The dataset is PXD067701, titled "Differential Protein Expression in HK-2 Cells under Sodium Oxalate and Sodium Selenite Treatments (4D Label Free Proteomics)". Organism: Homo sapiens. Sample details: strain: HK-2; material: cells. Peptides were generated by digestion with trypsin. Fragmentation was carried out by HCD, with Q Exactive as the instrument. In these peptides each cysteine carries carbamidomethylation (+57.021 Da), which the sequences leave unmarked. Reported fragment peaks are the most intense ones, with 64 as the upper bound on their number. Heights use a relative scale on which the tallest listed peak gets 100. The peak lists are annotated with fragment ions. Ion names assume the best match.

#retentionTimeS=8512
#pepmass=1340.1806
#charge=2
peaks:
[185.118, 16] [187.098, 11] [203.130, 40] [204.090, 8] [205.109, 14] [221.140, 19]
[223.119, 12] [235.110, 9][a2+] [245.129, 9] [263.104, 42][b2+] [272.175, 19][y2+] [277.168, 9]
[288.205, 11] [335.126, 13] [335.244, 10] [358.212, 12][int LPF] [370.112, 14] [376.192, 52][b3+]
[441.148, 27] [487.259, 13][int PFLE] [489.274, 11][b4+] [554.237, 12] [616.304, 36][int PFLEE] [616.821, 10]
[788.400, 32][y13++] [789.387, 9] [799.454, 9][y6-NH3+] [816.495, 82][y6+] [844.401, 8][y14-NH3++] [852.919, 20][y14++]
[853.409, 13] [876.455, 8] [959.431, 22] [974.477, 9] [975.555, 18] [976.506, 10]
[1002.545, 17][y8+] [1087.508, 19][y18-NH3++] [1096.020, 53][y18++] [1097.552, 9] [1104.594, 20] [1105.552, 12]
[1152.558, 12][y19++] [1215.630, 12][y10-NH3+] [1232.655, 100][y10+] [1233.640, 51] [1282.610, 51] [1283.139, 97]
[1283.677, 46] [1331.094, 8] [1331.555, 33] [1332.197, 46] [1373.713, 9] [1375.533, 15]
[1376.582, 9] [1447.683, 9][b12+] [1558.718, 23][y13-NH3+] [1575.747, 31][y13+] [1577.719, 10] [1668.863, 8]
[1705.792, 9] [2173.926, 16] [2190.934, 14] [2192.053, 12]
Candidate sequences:
1) DFLLPFLEEPMDTEADLQFRPR [90%]
Calculated monoisotopic mass: 2678.3050 Da | Precursor mass error: +15.5 ppm | Explained intensity: 44% | From protein: 26S proteasome non-ATPase regulatory subunit 3 (PSMD3, O43242) | Taxon: Homo sapiens | Stretches of unproven order: D1-F2, P5-E8, P10-D12, T13-E14, A15-D16, L17-R20, P21-R22